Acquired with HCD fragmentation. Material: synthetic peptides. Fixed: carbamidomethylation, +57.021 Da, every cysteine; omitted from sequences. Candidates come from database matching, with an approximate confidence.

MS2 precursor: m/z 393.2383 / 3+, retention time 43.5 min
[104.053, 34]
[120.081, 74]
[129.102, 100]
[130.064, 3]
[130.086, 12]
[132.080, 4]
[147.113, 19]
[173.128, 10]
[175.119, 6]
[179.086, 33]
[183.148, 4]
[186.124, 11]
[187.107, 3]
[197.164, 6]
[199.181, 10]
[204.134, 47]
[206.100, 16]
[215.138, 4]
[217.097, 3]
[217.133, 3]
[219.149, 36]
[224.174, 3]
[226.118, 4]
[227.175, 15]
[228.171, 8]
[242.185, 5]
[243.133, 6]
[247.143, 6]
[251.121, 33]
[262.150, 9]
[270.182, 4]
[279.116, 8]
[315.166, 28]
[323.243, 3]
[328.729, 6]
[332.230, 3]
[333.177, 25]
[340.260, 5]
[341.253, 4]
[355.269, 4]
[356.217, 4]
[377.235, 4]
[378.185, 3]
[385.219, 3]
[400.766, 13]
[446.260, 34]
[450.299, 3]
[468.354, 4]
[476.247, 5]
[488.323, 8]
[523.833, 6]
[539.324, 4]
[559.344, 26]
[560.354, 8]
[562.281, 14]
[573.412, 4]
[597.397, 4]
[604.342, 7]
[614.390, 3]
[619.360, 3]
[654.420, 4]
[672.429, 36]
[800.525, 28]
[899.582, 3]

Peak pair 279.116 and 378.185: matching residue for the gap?
The match is valine (V): gap 99.069, residue mass 99.068.

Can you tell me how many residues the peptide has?
The peptide has 10 residues.

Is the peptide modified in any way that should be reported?
Modifications to report: none.

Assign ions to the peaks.
imm. M	104.053
imm. F	120.081
y(1)-H2O+	129.102
y(1)-NH3+	130.086
y(1)+	147.113
y(2)-H2O+	186.124
y(2)-NH3+	187.107
int. LL-CO	199.181
y(2)+	204.134
int. LE-CO	215.138
int. FV-CO	219.149
int. LL	227.175
int. VK	228.171
int. KL	242.185
int. LE	243.133
int. FV	247.143
a(2)+	251.121
b(2)+	279.116
y(3)-H2O+	315.166
y(3)+	333.177
int. LLL	340.260
int. VKL	341.253
int. KLL	355.269
int. LLE	356.217
b(3)+	378.185
y(7)++	400.766
y(4)+	446.260
y(8)++	450.299
int. KLLL	468.354
int. FVKL	488.323
y(9)++	523.833
y(5)+	559.344
b(5)+	619.360
y(6)-H2O+	654.420
y(6)+	672.429
y(7)+	800.525

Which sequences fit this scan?
* MFVKLLLEGK, 0.99